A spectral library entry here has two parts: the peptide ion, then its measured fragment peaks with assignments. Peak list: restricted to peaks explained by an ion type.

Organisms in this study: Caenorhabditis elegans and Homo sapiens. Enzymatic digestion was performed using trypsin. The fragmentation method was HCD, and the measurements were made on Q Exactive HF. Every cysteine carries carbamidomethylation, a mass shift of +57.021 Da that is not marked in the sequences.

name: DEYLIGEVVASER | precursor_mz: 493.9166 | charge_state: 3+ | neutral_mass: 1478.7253
# ProductMz	RelativeIntensity	assignment
102.055	25	imm. E
136.076	54	imm. Y
143.118	12	internal IG-CO
171.113	15	internal IG
175.119	49	y1
187.071	12	internal GE
217.082	34	a2
245.077	44	b2
286.141	19	internal GEV
287.138	12	y2-NH3
391.192	40	y3
408.140	56	b3
462.231	100	y4
521.224	20	b4
561.300	61	y5
660.363	15	y6
846.431	15	y8
Estimated probability: 0.99

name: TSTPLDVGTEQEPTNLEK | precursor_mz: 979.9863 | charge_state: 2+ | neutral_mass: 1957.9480
# ProductMz	RelativeIntensity	assignment
147.113	19	y1
171.076	26	b2-H2O
183.149	33	internal PL-CO
211.144	27	internal PL
258.144	11	y2-H2O
272.124	18	b3-H2O
276.154	11	y2
313.150	11	internal PTN
326.171	100	internal PLD
389.240	9	y3
425.239	12	internal PLDV
426.236	13	internal PTNL
427.219	17	internal TPLD
503.282	11	y4
555.279	13	internal PTNLE
684.352	10	y6-NH3
701.384	72	y6
830.416	14	y7
835.410	16	y15²⁺
958.478	11	y8
1087.537	10	y9
1188.579	12	y10
1245.602	77	y11
1344.657	25	y12
1459.706	26	y13
1669.810	14	y15
Estimated probability: 0.99